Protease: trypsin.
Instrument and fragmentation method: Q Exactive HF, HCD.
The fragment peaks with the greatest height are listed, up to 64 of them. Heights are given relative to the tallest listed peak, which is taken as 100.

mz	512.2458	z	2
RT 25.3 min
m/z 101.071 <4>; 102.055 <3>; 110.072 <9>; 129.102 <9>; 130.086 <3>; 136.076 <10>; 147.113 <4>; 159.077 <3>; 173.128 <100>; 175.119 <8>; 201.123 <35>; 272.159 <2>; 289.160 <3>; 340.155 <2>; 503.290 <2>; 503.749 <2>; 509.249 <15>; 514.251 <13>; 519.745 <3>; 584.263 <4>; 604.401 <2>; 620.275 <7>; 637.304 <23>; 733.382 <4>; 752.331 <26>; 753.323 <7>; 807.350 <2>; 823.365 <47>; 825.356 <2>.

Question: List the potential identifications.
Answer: SLADQGYNR
Probability correct: 99%

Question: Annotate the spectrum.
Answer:
y1	175.119
y2	289.160
y4	509.249
y5	637.304
y6	752.331
y7	823.365
b2	201.123
b3	272.159
y5-NH3	620.275
a2	173.128
imm(Q)	101.071
imm(Y)	136.076